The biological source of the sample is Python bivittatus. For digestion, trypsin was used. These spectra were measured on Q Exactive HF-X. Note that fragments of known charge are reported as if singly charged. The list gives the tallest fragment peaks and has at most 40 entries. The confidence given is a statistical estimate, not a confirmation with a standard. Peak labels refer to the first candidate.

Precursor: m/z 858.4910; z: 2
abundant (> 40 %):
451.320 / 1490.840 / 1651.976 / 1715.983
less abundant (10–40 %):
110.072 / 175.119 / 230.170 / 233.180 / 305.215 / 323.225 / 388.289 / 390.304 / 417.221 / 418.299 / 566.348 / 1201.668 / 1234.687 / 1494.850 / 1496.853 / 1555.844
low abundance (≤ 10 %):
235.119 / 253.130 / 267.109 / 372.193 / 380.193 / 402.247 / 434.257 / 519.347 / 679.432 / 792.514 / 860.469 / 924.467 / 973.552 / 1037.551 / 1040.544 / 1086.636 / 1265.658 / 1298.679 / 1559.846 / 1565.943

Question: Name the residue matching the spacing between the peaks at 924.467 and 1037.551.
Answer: A difference of 113.084 is observed; it matches leucine or isoleucine (L/I), residue mass 113.084.

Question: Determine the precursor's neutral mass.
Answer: Computed: 1714.967 Da. Method: (m/z − 1.00728) × 2.

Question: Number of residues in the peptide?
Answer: Residues: 9.

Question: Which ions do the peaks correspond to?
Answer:
y1+ 451.320
precursor+ 1715.983
b1+ 418.299
tag ion 305.215
b8-CH4SO+ 1201.668
y8-CH4SO+ 1234.687
y2+ 566.348
a1+ 390.304
y3+ 679.432
y4+ 792.514
b2+ 519.347
b5+ 924.467
b7-CH4SO+ 1086.636
b6+ 1037.551
y8+ 1298.679
b8+ 1265.658
b5-CH4SO+ 860.469
b6-CH4SO+ 973.552

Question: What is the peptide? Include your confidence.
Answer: [+304.2071]-ITM[+15.9949]EELLDK[+304.2071]
Conf.: 99%
Lower-ranked matches: n/a